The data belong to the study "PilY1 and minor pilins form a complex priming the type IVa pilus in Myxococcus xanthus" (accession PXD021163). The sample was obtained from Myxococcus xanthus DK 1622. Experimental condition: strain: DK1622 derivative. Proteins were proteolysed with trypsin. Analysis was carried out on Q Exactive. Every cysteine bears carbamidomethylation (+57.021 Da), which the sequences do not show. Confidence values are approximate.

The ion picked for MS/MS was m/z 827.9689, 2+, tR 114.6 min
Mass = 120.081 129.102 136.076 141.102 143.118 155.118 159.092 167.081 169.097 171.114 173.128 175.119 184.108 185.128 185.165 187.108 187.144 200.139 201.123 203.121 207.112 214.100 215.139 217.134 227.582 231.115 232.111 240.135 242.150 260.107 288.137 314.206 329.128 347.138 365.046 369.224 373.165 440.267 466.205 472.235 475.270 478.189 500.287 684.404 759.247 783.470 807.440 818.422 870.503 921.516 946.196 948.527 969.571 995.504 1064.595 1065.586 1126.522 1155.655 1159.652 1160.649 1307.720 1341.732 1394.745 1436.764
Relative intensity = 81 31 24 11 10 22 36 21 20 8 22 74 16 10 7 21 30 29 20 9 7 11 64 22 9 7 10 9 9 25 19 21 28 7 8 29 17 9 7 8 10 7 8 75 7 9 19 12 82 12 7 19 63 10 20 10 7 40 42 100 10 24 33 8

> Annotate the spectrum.
y_1 +R	175.12
y_6	684.40
y_7 +V	783.47
y_8 +S	870.50
y_9 +V	969.57
y_10 +W	1155.66
y_11 +W	1341.73
b_2 +TL	215.14
b_3 +V	314.21
b_4 +W	500.29
a_2	187.14
int. VWW	472.24
immonium W	159.09

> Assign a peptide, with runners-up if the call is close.
TLVWWVSVPGEILR, 0.99

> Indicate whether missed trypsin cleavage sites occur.
There are none.